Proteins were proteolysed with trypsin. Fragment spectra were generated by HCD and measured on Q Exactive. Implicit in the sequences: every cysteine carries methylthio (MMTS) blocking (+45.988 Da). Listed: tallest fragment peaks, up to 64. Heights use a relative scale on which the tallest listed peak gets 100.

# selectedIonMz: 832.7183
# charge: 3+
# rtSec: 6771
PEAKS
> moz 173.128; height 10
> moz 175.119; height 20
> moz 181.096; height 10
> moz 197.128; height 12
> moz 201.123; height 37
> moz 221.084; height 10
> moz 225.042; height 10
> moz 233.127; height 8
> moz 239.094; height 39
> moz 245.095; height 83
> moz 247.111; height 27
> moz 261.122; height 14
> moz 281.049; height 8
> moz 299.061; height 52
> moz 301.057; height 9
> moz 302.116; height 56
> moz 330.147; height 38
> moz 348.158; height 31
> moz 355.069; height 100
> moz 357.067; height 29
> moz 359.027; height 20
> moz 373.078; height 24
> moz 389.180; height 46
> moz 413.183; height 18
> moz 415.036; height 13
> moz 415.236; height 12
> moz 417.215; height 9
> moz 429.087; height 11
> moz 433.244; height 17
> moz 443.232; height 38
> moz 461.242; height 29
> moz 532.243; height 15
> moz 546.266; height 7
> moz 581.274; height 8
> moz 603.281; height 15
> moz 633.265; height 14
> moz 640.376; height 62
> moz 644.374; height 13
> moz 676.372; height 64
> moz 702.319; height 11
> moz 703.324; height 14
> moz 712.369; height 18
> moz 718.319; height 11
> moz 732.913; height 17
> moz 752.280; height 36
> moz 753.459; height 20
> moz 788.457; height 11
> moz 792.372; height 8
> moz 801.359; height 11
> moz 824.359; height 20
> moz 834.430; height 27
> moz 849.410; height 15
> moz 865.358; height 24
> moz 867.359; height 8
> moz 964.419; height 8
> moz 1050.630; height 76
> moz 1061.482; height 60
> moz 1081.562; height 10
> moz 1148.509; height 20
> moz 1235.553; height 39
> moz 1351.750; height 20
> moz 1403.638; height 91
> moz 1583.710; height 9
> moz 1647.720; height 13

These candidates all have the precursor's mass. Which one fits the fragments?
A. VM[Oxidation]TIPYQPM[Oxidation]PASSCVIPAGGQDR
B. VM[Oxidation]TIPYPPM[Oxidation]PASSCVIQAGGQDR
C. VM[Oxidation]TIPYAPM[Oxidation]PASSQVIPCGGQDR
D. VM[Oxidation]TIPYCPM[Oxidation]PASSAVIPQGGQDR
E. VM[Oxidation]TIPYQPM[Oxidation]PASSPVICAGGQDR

(E)
Series b and y, matched ions: 14 for A, 6 for B, 6 for C, 5 for D and 17 for E.

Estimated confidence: almost certain, 99%
Fragment ions: 175.119 y1; 247.111 b2; 330.147 b3-H2O; 348.158 b3; 389.180 PYQ internal; 413.183 PM[Oxidation]PA internal; 433.244 a4; 443.232 b4-H2O; 461.242 b4; 532.243 y5; 603.281 y6; 633.265 PYQPM[Oxidation] internal; 702.319 y14++; 752.280 y7; 824.359 y16++; 849.410 b7; 865.358 y8; 964.419 y9; 1061.482 y10; 1148.509 y11; 1235.553 y12; 1403.638 y14; 1647.720 y16